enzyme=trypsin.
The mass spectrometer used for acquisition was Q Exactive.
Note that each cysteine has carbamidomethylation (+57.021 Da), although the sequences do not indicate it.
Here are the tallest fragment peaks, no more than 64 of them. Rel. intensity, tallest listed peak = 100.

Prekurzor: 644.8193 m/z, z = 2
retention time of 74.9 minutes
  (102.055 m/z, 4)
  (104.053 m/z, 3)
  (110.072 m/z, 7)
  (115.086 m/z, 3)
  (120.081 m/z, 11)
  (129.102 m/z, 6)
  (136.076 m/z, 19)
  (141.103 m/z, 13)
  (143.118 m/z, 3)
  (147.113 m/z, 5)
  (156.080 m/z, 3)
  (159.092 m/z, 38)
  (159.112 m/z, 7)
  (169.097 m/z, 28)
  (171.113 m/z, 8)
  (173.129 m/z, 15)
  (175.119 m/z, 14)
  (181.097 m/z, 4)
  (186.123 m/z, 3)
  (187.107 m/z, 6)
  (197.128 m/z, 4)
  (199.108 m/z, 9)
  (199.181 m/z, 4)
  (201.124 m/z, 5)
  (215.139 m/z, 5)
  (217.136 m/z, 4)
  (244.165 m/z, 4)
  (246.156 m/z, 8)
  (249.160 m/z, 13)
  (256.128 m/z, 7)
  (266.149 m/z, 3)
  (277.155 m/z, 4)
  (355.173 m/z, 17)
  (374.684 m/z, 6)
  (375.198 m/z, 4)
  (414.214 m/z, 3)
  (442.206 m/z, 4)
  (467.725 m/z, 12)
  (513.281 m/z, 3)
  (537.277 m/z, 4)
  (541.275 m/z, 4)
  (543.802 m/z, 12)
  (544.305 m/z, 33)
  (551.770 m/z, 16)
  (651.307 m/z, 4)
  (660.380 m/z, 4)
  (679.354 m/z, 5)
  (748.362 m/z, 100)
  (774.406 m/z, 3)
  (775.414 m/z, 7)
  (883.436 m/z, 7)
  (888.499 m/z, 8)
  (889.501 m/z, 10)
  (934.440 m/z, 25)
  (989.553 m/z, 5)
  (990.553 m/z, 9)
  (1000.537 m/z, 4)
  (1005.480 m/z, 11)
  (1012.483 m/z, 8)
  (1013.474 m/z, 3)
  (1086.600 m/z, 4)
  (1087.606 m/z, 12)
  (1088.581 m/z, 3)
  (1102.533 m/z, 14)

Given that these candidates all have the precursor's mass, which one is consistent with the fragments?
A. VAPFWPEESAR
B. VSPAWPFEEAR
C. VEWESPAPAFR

VSPAWPFEEAR, labeled B. Totals of matched b and y ions: 3 for A, 13 for B and 1 for C.

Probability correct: 0.99
Explained peaks: 102.055 -> Imm-E | 120.081 -> Imm-F | 159.092 -> Imm-W | 159.112 -> a2 | 169.097 -> b2-H2O | 175.119 -> y1 | 187.107 -> b2 | 246.156 -> y2 | 256.128 -> internal SPA | 266.149 -> b3-H2O | 374.684 -> y6++ | 375.198 -> y3 | 442.206 -> internal SPAW | 467.725 -> y7++ | 513.281 -> a5 | 541.275 -> b5 | 551.770 -> y9++ | 651.307 -> y5 | 748.362 -> y6 | 934.440 -> y7 | 1005.480 -> y8 | 1102.533 -> y9